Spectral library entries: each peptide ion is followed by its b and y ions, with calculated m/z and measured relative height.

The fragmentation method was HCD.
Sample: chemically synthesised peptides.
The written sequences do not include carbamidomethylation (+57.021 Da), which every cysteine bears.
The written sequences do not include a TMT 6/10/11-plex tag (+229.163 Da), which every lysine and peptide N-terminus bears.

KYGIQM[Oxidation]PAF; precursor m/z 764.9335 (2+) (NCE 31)
166.086 (1) y1
237.123 (6) y2
334.176 (35) y3
460.802 (13) b4 2+
481.212 (5) y4
524.831 (100) b5 2+
587.428 (13) b1
598.349 (82) b6 2+
609.270 (2) y5
646.875 (4) b7 2+
682.394 (29) b8 2+
750.491 (5) b2
807.513 (10) b3
920.597 (19) b4
1048.656 (38) b5
1195.691 (14) b6

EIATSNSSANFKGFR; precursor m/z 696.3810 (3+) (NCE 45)
175.119 (49) y1
322.187 (4) y2
359.213 (100) b1
379.209 (12) y3
442.271 (1) y5 2+
472.297 (59) b2
543.334 (60) b3
578.327 (3) y8 2+
644.382 (29) b4
722.381 (2) y11 2+
731.414 (18) b5
736.467 (4) y4
808.423 (4) y13 2+
845.457 (14) b6
883.535 (4) y5
932.489 (4) b7
997.578 (6) y6
1019.521 (4) b8
1068.615 (7) y7
1155.647 (8) y8
1204.601 (3) b10
1242.679 (8) y9
1356.722 (6) y10
1443.754 (8) y11
1544.802 (3) y12
1615.839 (3) y13

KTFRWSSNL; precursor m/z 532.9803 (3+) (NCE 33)
132.102 (41) y1
246.145 (18) y2
294.218 (26) b1 2+
344.742 (15) b2 2+
418.276 (12) b3 2+
496.326 (32) b4 2+
632.882 (9) b6 2+
676.398 (44) b7 2+
733.419 (100) b8 2+
909.458 (12) y7
1010.505 (15) y8

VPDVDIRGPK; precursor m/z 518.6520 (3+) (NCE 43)
237.168 (3) y2 2+
329.239 (37) b1
343.729 (4) y4 2+
376.276 (9) y1
400.271 (100) y5 2+
473.328 (10) y2
507.319 (10) y7 2+
512.803 (1) b7 2+
530.350 (24) y3
541.318 (20) b3
613.359 (15) y9 2+
640.387 (3) b4
755.414 (18) b5
799.535 (1) y5

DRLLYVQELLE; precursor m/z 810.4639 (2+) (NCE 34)
148.060 (7) y1
261.145 (16) y2
345.197 (5) b1
445.768 (8) b5 2+
495.303 (9) b6 2+
501.298 (2) b2
559.332 (39) b7 2+
623.853 (100) b8 2+
680.395 (33) b9 2+
727.466 (2) b4
736.937 (7) b10 2+
890.530 (3) b5
989.598 (3) b6
1117.657 (2) b7
1246.699 (7) b8
1359.783 (2) b9

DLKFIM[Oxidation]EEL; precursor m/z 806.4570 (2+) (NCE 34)
132.102 (6) y1
261.145 (2) y2
345.197 (46) b1
390.187 (1) y3
458.281 (12) b2
481.807 (72) b4 2+
537.222 (2) y4
538.349 (100) b5 2+
611.867 (18) b6 2+
676.388 (20) b7 2+
740.910 (30) b8 2+
815.539 (11) b3
962.608 (9) b4
1075.692 (6) b5
1154.633 (1) y7
1267.717 (2) y8

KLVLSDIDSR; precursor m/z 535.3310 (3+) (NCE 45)
175.119 (19) y1
262.151 (100) y2
294.218 (21) b1 2+
350.760 (22) b2 2+
377.178 (3) y3
400.294 (20) b3 2+
456.836 (7) b4 2+
490.262 (14) y4
500.352 (4) b5 2+
557.865 (29) b6 2+
587.428 (6) b1
605.289 (2) y5
671.921 (3) b8 2+
692.321 (4) y6
700.512 (3) b2
799.581 (2) b3
805.405 (5) y7
904.473 (3) y8
1017.557 (3) y9
1114.724 (2) b6

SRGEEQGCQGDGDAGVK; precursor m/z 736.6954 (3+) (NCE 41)
330.187 (12) b4 2+
376.276 (93) y1
394.709 (27) b5 2+
458.738 (13) b6 2+
475.344 (33) y2
487.249 (25) b7 2+
532.366 (70) y3
567.264 (31) b8 2+
603.403 (100) y4
631.293 (36) b9 2+
659.804 (24) b10 2+
717.317 (90) b11 2+
718.430 (13) y5
775.451 (67) y6
788.410 (13) b5
803.342 (57) b13 2+
838.860 (10) b14 2+
890.478 (8) y7
916.469 (9) b6
947.500 (39) y8
973.490 (25) b7
1433.628 (10) b11

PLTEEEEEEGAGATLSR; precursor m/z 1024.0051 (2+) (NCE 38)
175.119 (74) y1
262.151 (20) y2
327.223 (13) b1
375.235 (16) y3
440.307 (100) b2
476.283 (15) y4
541.355 (58) b3
547.320 (13) y5
604.341 (21) y6
670.397 (57) b4
675.378 (13) y7
732.400 (89) y8
799.440 (46) b5
861.442 (41) y9
928.482 (42) b6
990.485 (33) y10
1057.525 (42) b7
1119.528 (25) y11
1186.568 (28) b8
1248.570 (22) y12
1315.610 (20) b9
1372.632 (11) b10
1377.613 (20) y13
1443.669 (8) b11
1500.690 (6) b12
1506.655 (15) y14
1571.727 (3) b13
1607.703 (17) y15
1672.775 (2) b14
1720.787 (5) y16

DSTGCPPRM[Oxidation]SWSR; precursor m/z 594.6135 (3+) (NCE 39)
175.119 (81) y1
262.151 (9) y2
345.197 (40) b1
432.229 (15) b2
448.230 (38) y3
516.756 (4) y8 2+
533.277 (28) b3
535.262 (32) y4
550.771 (18) b8 2+
590.298 (100) b4
667.805 (7) b10 2+
682.298 (3) y5
719.322 (11) y12 2+
750.329 (99) b5
760.845 (4) b11 2+
804.361 (7) b12 2+

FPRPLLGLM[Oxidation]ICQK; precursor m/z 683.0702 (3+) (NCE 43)
315.700 (20) b3 2+
332.686 (11) y3 2+
364.226 (4) b4 2+
376.276 (100) y1
377.239 (84) b1
420.768 (11) b5 2+
474.291 (5) b2
477.310 (7) b6 2+
504.334 (57) y2
505.821 (31) b7 2+
562.363 (38) b8 2+
630.393 (10) b3
635.881 (10) b9 2+
664.365 (95) y3
727.445 (6) b4
777.449 (31) y4
953.613 (4) b6
1010.635 (10) b7
1123.719 (8) b8
1670.965 (3) y12

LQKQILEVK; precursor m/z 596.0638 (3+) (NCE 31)
343.254 (23) b1
376.276 (30) y1
414.789 (24) b3 2+
471.313 (10) b2
475.344 (29) y2
478.818 (58) b4 2+
535.360 (100) b5 2+
591.902 (59) b6 2+
604.387 (38) y3
656.424 (55) b7 2+
658.439 (18) y7 2+
705.958 (18) b8 2+
717.471 (64) y4
722.469 (36) y8 2+
830.555 (20) y5
958.613 (13) y6

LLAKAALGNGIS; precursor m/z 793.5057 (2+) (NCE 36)
219.134 (1) y2
343.254 (26) b1
456.338 (16) b2
513.857 (51) b6 2+
527.375 (8) b3
560.304 (1) y6
570.399 (35) b7 2+
598.910 (18) b8 2+
655.932 (49) b9 2+
684.442 (100) b10 2+
740.984 (29) b11 2+
884.633 (5) b4
955.670 (5) b5
1026.708 (6) b6
1059.636 (3) y9
1130.673 (5) y10
1139.792 (2) b7
1196.813 (1) b8
1243.757 (5) y11
1367.877 (1) b10